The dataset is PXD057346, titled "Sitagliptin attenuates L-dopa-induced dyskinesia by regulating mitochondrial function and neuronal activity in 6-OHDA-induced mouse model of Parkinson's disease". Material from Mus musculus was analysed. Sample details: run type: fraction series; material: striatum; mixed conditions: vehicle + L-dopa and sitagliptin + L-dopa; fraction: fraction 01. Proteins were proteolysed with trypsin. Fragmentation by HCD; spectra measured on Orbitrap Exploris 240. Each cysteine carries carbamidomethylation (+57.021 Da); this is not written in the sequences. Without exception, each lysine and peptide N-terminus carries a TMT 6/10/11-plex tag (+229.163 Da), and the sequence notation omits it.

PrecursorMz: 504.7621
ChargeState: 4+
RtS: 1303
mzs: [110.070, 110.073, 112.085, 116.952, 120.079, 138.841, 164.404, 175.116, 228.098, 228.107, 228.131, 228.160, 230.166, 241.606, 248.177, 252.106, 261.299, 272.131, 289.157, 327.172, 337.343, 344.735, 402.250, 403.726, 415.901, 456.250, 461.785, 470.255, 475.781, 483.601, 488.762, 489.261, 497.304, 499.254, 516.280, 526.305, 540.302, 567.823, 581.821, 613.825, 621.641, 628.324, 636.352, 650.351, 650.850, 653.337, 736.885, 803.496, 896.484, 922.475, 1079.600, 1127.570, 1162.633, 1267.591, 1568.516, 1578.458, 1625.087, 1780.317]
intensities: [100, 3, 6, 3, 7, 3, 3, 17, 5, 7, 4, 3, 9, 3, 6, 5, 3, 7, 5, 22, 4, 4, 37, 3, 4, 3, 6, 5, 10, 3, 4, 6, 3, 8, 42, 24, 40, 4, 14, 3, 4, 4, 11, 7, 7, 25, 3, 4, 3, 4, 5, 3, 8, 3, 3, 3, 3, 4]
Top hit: KTDFEM(ox)HHNINR
ID confidence: near certain
PTMs: oxidation on M6
Elemental formula: C81[13C]8H140N24[15N]2O25S
Precursor error: -10.9 ppm
Intensity explained: 68%
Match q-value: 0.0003
Order taken from the database: K1-T2, N9-I10
Peaks accounted for:
- 110.070: imm(H)
- 112.085: imm(R-NH3)
- 120.079: imm(F)
- 175.116: y(1)+
- 228.131: int(NI)
- 230.166: tag ion
- 252.106: int(HN)
- 272.131: y(2)-NH3+
- 289.157: y(2)+
- 327.172: y(5)++
- 344.735: b(2)++
- 402.250: b(3)++
- 475.781: b(4)++
- 488.762: p-CH4SO++++
- 499.254: y(4)-NH3+
- 516.280: y(4)+
- 540.302: b(5)++
- 613.825: b(6)++
- 653.337: y(5)+
- 803.496: b(3)+
- 1079.600: b(5)+
- 1162.633: b(6)-CH4SO+